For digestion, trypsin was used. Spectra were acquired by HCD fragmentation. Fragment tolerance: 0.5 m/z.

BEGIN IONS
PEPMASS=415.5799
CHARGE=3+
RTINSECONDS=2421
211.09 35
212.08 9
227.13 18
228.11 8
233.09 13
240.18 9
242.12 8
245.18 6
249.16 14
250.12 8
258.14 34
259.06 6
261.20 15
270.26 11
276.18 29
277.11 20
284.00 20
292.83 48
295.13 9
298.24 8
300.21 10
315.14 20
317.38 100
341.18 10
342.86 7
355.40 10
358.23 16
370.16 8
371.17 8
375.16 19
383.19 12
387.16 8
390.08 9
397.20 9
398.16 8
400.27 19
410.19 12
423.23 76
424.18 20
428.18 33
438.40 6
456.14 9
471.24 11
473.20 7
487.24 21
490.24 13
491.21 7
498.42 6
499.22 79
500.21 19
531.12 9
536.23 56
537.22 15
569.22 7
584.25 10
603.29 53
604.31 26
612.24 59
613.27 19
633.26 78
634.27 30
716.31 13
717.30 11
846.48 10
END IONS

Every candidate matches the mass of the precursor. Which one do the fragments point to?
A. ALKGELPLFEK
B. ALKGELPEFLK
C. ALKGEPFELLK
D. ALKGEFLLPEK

A (ALKGELPLFEK).

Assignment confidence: 99%
Peak annotations: 276.18 [y_2] | 423.23 [y_3] | 536.23 [y_4] | 633.26 [y_5] | 317.38 [y_5^2+] | 438.40 [y_7^2+] | 531.12 [y_9^2+] | 370.16 [b_4] | 499.22 [b_5] | 612.24 [b_6] | 355.40 [b_7^2+] | 295.13 [b_3-18] | 424.18 [y_3 iso1] | 500.21 [b_5 iso1] | 537.22 [y_4 iso1] | 613.27 [b_6 iso1] | 634.27 [y_5 iso1]